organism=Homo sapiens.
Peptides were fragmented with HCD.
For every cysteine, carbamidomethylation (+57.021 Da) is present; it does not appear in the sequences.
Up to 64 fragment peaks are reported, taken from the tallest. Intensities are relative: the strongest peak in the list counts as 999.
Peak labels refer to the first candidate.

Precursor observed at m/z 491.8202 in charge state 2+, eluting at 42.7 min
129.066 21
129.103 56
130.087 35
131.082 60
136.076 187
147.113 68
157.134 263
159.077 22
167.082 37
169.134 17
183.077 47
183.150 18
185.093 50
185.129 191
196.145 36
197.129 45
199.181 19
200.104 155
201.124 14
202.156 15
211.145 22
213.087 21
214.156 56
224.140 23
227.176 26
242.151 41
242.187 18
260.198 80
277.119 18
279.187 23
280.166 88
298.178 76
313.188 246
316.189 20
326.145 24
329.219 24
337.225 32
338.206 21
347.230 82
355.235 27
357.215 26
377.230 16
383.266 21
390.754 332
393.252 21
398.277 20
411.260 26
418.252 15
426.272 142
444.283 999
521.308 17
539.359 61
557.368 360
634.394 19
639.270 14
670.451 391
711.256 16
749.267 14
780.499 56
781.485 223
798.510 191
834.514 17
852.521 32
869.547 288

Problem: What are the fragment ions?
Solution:
mz,ion
147.113,y1+
260.198,y2+
347.230,y3+
444.283,y4+
557.368,y5+
279.187,y5++
670.451,y6+
798.510,y7+
869.547,y8+
185.129,b2+
313.188,b3+
426.272,b4+
539.359,b5+
129.103,y1-H2O+
130.087,y1-NH3+
242.187,y2-H2O+
329.219,y3-H2O+
780.499,y7-H2O+
781.485,y7-NH3+
390.754,y7-H2O++
852.521,y8-NH3+
157.134,a2+
398.277,a4+
167.082,int(PS-H2O)
183.150,int(LP-CO)
185.093,int(PS)
199.181,int(IL-CO)
200.104,int(AQ)
201.124,int(SL)
211.145,int(LP)
214.156,int(QI-CO)
227.176,int(IL)
242.151,int(QI)
280.166,int(LPS-H2O)
298.178,int(LPS)
355.235,int(QIL)
411.260,int(ILPS)

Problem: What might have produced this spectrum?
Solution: IAQILPSLK
Assignment confidence: 0.99